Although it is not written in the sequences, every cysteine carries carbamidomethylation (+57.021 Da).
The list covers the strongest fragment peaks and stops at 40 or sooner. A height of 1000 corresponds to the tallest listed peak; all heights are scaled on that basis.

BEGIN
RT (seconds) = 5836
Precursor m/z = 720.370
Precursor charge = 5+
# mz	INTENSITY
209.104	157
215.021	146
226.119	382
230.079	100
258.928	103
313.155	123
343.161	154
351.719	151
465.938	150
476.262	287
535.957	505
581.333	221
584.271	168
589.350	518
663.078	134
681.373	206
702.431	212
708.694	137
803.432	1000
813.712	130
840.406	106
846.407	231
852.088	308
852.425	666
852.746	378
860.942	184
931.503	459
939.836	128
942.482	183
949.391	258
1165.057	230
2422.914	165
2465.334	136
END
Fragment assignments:
581.333 → y9^2+
681.373 → y11^2+ +AE
803.432 → y13^2+ +PF
535.957 → y13^3+
860.942 → y14^2+ +D
942.482 → y15^2+ +Y
1165.057 → y19^2+
852.088 → y21^3+ +PQ
209.104 → b2 +HA
476.262 → b5 +PVA
589.350 → b6 +L
702.431 → b7 +L
351.719 → b7^2+
931.503 → b9 +ND
852.425 → y14-NH3^2+
226.119 → int(PQ)
230.079 → int(ND)
313.155 → int(PQS)
343.161 → int(LND)
Suggested sequence: HAPVALLNDIPQSTEQYDPFAEHRPPK[Lactyl]IADR - about even, 40% or anything else - about even, 60%
Measured neutral mass: 3596.814 Da

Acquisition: The specimen is from Homo sapiens. Experimental condition: strain: HepG2; material: cells; health: hepatoblastoma; genotype: wild type; extract: lysine lactylation peptide enrichment (pan anti-Kla). The digest was prepared with trypsin. The fragmentation method was HCD, and the measurements were made on Q Exactive HF.